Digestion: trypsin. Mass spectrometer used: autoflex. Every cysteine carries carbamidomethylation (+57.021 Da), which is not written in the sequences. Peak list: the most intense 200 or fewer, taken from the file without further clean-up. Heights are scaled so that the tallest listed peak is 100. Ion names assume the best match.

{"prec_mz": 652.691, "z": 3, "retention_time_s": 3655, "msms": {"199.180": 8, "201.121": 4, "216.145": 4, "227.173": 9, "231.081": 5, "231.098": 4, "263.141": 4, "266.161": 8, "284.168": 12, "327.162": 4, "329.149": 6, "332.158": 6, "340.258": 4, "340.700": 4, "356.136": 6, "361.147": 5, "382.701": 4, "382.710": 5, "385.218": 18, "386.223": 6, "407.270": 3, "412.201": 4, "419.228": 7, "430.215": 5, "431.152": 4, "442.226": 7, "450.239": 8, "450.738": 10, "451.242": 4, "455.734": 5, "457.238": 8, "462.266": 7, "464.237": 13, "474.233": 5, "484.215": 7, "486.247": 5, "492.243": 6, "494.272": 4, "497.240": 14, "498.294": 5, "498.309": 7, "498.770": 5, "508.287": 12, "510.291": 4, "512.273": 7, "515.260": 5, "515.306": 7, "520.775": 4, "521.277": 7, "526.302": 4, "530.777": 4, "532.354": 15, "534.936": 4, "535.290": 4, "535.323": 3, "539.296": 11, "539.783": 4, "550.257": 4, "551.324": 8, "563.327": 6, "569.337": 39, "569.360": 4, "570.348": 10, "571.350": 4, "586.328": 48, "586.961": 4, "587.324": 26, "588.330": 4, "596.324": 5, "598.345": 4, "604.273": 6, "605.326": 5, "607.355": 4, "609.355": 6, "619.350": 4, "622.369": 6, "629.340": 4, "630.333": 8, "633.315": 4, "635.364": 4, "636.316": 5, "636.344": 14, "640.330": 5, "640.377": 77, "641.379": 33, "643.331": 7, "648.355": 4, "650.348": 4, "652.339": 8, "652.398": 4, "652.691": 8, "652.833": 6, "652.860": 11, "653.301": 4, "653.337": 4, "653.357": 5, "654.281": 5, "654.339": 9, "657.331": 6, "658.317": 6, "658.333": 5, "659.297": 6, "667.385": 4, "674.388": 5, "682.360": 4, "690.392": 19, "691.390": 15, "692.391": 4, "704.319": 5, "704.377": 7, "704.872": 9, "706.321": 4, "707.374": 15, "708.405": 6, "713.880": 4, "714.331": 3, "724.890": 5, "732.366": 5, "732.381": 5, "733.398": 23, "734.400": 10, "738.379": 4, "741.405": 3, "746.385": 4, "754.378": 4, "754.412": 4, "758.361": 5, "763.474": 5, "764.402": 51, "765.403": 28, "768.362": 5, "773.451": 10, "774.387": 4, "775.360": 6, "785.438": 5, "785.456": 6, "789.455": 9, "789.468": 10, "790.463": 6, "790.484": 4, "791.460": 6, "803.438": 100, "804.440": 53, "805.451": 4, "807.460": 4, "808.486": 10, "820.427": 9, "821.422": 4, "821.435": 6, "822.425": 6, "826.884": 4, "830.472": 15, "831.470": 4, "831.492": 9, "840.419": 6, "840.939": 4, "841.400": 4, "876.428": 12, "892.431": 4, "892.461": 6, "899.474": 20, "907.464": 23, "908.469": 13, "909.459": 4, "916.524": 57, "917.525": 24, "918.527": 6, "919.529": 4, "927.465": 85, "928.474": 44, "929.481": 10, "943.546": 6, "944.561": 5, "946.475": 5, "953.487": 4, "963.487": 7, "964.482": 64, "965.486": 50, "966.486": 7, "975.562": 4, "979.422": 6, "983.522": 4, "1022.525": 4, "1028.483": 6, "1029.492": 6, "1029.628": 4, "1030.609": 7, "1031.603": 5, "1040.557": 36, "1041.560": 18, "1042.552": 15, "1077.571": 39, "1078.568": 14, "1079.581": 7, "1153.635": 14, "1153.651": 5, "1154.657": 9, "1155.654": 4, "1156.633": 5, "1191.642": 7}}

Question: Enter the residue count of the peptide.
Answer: 18 residues.

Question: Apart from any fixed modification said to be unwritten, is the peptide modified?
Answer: No modifications to list.

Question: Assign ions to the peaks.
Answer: 266.161: y2-H2O+; 284.168: y2+; 382.710: b8++; 385.218: y3+; 386.223: y3+ 13C; 419.228: internal-LYAA; 464.237: b9++; 508.287: b5+; 515.306: y9++; 520.775: b10++; 551.324: y5-H2O+; 569.337: y5+; 622.369: y6-H2O+; 636.344: b6+; 640.377: y6+; 641.379: y6+ 13C; 652.691: precursor+++; 707.374: b7+; 724.890: y13++; 746.385: b8-H2O+; 764.402: b8+; 765.403: b8+ 13C; 803.438: y7+; 804.440: y7+ 13C; 805.451: y7+ 13C2; 899.474: a9+; 909.459: b9-H2O+; 916.524: y8+; 917.525: y8+ 13C; 918.527: y8+ 13C2; 919.529: y8+ 13C3; 927.465: b9+; 928.474: b9+ 13C; 929.481: b9+ 13C2; 1040.557: b10+; 1041.560: b10+ 13C; 1153.635: b11+

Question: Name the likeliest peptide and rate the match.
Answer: GIVHTQAGYLLYAALTHK (confidence 0.99)
Further peaks fit a co-eluting peptide: ILIGSSFPLSGGR [z=2] - 227.173: b2+; 340.258: b3+; 586.328: y6+; 733.398: y7+; 820.427: y8+; 907.464: y9+; 964.482: y10+; 1077.571: y11+